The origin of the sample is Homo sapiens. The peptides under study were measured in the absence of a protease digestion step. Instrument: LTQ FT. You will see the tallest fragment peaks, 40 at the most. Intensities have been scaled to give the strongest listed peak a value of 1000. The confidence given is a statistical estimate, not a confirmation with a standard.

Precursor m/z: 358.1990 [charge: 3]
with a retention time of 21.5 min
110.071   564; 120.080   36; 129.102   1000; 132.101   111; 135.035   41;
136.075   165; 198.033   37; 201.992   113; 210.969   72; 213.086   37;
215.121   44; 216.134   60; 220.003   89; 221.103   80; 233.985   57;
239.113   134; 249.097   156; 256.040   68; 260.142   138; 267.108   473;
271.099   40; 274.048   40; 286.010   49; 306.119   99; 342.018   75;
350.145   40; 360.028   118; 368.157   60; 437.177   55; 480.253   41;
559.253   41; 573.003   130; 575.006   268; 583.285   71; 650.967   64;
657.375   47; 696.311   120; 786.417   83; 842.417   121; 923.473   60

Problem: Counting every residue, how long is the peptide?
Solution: The peptide has 9 residues.

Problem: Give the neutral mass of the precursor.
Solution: 1071.575 Da, where the mass equals 3 times (m/z − 1.00728).

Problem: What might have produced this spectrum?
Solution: HETSKMKVL
Confidence in the match: 99%

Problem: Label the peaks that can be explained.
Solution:
imm H: 110.071
y(1): 132.101
a(2): 239.113
b(2)-H2O: 249.097
b(2): 267.108
b(3)-H2O: 350.145
b(3): 368.157
b(4)-H2O: 437.177
b(5): 583.285
b(6)-H2O: 696.311
b(7): 842.417
b(8)-H2O: 923.473

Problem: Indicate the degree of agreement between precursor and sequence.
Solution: The theoretical m/z is 358.1988, which gives an error of +0.5 ppm.